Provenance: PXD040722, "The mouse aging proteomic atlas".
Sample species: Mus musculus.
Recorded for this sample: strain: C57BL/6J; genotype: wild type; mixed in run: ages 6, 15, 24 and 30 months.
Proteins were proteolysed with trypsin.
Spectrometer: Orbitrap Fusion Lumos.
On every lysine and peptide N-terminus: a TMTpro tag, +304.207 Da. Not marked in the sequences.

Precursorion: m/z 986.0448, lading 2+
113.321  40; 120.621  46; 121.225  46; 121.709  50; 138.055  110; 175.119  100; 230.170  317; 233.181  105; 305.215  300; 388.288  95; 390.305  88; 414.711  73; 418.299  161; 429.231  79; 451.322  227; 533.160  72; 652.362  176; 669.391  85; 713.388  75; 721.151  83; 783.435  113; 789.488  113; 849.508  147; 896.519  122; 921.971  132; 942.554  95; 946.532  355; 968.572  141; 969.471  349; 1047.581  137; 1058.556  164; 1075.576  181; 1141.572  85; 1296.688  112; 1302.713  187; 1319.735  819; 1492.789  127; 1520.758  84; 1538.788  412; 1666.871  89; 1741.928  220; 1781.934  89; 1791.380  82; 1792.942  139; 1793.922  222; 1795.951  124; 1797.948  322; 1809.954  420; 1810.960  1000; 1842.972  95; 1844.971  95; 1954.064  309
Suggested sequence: IQERDELNW[Dioxidation]K, fairly high
PTMs: dioxidation on W9 | Elemental formula: C74[13C]14H141N19[15N]4O27 | Share of listed intensity explained: 26% | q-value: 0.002 | Source protein: Alpha-2-macroglobulin receptor-associated protein (Lrpap1, P55302) | Protein positions: 88-97 | Species: Mus musculus
Fragment matches: 305.215 [tag ion] | 390.305 [a1] | 418.299 [b1] | 451.322 [y1] | 652.362 [y2-NH3] | 669.391 [y2] | 783.435 [y3] | 896.519 [y4] | 946.532 [b5] | 1047.581 [a6] | 1058.556 [b6-NH3] | 1075.576 [b6] | 1296.688 [y7] | 1302.713 [b8]